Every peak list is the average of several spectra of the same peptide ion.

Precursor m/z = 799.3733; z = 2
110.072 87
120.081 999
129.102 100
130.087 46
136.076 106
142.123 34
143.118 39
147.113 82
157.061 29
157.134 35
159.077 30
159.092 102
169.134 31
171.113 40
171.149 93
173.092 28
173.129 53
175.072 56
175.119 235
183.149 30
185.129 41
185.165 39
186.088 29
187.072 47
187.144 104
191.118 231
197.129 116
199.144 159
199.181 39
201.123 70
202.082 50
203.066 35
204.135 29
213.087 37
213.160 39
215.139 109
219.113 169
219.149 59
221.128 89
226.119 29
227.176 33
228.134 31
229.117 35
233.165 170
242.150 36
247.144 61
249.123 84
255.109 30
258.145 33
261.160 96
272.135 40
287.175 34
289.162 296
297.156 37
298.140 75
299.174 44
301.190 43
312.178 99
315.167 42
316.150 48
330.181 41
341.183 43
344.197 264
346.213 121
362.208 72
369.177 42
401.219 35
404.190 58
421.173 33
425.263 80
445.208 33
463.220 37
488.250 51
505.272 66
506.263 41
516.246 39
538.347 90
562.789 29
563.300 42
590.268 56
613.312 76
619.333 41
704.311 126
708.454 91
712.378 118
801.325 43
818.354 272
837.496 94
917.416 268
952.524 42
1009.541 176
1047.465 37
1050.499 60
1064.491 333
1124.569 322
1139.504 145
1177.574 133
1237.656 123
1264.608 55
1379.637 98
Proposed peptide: FAN(+0.98)SLFVNNWDNR
Confidence: almost certain
Alternatives: none in contention
Mods: deamidation on N3; Matched intensity: 42%; Bond coverage: 11 of 12; Taxon: Escherichia coli; Residues whose order the peaks leave open: F1-A2
Peak annotations:
| m/z | ion |
|---|---|
| 175.12 | y(1) |
| 289.16 | y(2) |
| 404.19 | y(3) |
| 590.27 | y(4) |
| 704.31 | y(5) |
| 818.35 | y(6) |
| 917.42 | y(7) |
| 1064.49 | y(8) |
| 1177.57 | y(9) |
| 1264.61 | y(10) |
| 1379.64 | y(11) |
| 219.11 | b(2) |
| 421.17 | b(4) |
| 272.14 | y(2)-NH3 |
| 801.33 | y(6)-NH3 |
| 1047.47 | y(8)-NH3 |
| 516.25 | b(5)-H2O |
| 191.12 | a(2) |
| 298.14 | N(+0.98)SL-H2O internal |
| 316.15 | N(+0.98)SL internal |
| 463.22 | N(+0.98)SLF internal |
| 120.08 | imm(F) |
| 159.09 | imm(W) |

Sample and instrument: The sample was taken from Escherichia coli. Fragmentation by HCD.